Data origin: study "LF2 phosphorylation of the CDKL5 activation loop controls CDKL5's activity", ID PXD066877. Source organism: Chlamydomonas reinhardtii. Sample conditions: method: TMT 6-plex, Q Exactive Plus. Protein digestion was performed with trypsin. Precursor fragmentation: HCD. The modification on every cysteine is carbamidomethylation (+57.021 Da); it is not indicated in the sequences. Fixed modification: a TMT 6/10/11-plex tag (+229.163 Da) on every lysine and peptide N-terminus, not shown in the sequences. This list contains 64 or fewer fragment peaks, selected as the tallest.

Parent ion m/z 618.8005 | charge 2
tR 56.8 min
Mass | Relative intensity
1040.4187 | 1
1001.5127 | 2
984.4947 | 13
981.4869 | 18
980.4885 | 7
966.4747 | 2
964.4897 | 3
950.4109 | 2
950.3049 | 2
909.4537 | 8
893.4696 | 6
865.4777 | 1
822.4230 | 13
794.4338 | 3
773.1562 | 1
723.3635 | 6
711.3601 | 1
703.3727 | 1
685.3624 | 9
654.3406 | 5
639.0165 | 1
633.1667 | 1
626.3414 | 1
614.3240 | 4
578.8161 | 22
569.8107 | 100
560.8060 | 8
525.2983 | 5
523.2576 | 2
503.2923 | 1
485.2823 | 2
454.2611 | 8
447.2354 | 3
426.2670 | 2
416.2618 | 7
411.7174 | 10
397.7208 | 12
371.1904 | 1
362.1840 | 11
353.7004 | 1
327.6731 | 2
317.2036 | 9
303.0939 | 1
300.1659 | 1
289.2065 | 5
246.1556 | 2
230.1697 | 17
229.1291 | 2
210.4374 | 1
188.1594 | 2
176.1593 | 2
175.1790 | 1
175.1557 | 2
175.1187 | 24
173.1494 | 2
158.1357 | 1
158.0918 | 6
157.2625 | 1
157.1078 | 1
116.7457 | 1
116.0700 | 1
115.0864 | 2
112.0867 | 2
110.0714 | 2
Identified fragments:
175.12  y1
246.16  y2
416.26  y4
317.20  b1
454.26  b2
525.30  b3
654.34  b4
327.67  b4²⁺
157.11  y1-H2O
158.09  y1-NH3
229.13  y2-NH3
300.17  y3-NH3
485.28  y5-H3PO4
614.32  y6-H3PO4
685.36  y7-H3PO4
723.36  b5-H3PO4
362.18  b5-H3PO4²⁺
822.42  b6-H3PO4
411.72  b6-H3PO4²⁺
893.47  b7-H3PO4
447.24  b7-H3PO4²⁺
289.21  a1
426.27  a2
626.34  a4
569.81  precursor-H3PO4²⁺
110.07  imm(H)
112.09  imm(R-NH3)
230.17  tag ion
Assignment: SHAES(ph)VAAR
Reliability: near certain, 99%
Could also be: none in contention
Chemical formula: C45[13C]4H83N15[15N]O19P | Matched intensity: 66% | Backbone bonds with an ion: 7 of 8 | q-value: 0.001 | Protein match: Dynein axonemal intermediate chain 4 (BOP5, Q5XPS1) | Residues: 498-506 | Neutral mass: 1235.586 Da | Order not shown by the fragments: V6-A7